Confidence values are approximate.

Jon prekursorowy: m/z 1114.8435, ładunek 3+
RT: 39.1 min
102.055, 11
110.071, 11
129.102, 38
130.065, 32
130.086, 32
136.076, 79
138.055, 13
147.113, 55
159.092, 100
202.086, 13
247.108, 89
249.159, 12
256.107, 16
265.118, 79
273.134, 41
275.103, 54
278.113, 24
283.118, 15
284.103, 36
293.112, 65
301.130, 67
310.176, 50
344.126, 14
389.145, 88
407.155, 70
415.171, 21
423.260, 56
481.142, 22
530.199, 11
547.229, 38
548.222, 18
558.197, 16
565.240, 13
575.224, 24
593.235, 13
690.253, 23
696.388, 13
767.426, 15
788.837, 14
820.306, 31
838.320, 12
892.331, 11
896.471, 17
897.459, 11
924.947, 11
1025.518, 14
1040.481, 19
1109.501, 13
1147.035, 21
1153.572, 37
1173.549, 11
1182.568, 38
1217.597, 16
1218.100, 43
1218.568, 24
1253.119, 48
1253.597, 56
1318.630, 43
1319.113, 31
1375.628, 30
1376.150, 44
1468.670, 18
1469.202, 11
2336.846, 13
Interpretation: EYNWNMAAANVAC[Carbamidomethyl]HDKNSLGAEEASSVLYK (high, 90%)
Mods: carbamidomethylation on C13
Intensity explained: 68%
Bonds covered: 14 of 29
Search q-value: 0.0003
Protein: LOW QUALITY PROTEIN: complement factor I (cfi, A0ABM3EF61)
Protein positions: 231-260
Species: Salmo salar
Neutral mass: 3341.509 Da
Residues whose order the peaks leave open: E1-Y2, A8-L19, G20-A21, S25-V27
Peak labels:
102.055: a1
110.071: immonium H
129.102: y1-H2O
130.086: y1-NH3
136.076: immonium Y
147.113: y1
159.092: immonium W
265.118: a2
273.134: internal NW-CO
275.103: b2-H2O
278.113: internal YN
293.112: b2
301.130: internal NW
310.176: y2
389.145: b3-H2O
407.155: b3
415.171: internal NWN
423.260: y3
565.240: a4
575.224: b4-H2O
593.235: b4
690.253: b5-NH3
696.388: y6
767.426: y7
820.306: b6-H2O
838.320: b6
892.331: b7-NH3
896.471: y8
1025.518: y9
1153.572: y11
1173.549: y22-NH3 2+
1217.597: y23 2+
1218.100: y23 2+ M+1
1253.119: y24 2+
1318.630: y25 2+
1375.628: y26 2+
1468.670: y27 2+

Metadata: Sample organism: Salmo salar. Conditions of this sample: material: blood serum. The sample was digested using trypsin. The peptide ions were fragmented by HCD; the mass spectrometer was Q Exactive.